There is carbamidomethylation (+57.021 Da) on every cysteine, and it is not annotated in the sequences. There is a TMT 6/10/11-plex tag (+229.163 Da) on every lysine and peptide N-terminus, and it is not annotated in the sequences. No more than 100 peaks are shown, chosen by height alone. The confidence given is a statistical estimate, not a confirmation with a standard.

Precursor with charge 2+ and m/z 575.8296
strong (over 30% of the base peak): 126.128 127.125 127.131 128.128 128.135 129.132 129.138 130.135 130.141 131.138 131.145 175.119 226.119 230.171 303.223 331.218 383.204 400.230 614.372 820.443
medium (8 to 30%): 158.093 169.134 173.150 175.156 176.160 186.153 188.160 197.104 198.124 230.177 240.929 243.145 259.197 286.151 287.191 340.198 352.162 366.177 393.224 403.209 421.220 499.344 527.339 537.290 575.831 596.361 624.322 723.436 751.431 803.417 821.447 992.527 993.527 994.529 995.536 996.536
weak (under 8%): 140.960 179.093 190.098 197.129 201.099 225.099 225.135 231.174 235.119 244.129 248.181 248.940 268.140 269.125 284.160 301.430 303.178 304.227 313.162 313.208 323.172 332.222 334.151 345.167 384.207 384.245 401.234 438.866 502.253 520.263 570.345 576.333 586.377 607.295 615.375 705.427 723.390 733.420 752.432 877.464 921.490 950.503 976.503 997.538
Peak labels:
175.119	y1 +R
303.178	y2 +Q
400.230	y3 +P
537.290	y4 +H
624.322	y5 +S
723.390	y6 +V
820.443	y7 +P
331.218	b1 +T
527.339	b3 +PV
614.372	b4 +S
751.431	b5 +H
158.093	y1-NH3
286.151	y2-NH3
383.204	y3-NH3
520.263	y4-NH3
607.295	y5-NH3
803.417	y7-NH3
596.361	b4-H2O
733.420	b5-H2O
303.223	a1
499.344	a3
586.377	a4
723.436	a5
575.831	prec++
169.134	int(PV-CO)
197.104	int(SH-CO)
197.129	int(PV)
198.124	int(PQ-CO)
225.099	int(SH)
226.119	int(PQ)
235.119	int(HP)
284.160	int(PVS)
421.220	int(PVSH)
230.171	tag ion
126.128	reporter
127.125	reporter
127.131	reporter
128.128	reporter
128.135	reporter
129.132	reporter
129.138	reporter
130.135	reporter
130.141	reporter
131.138	reporter
131.145	reporter
231.174	tag ion isotope
304.227	a1 isotope
332.222	b1 isotope
384.207	y3-NH3 isotope
401.234	y3 isotope
576.333	prec++ isotope
615.375	b4 isotope
752.432	b5 isotope
821.447	y7 isotope
Best hit: TPVSHPQR
Confidence in the match: very high
Also possible: none
Modifications: only the fixed ones; Monoisotopic mass: 1149.6457 Da; Bonds covered: 7 of 7; Measured neutral mass: 1149.645 Da; Order taken from the database: none

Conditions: The sample material stems from Mus musculus. Sample details: run type: fraction series; material: hippocampus; time: 12 months of age; extract: RIPA-insoluble fraction (8 M urea, 2% SDS); tmt mix: wild type and N40K transgenic; fraction: 35. Digestion protease: trypsin. The instrument was Q Exactive HF, and the fragmentation method was HCD.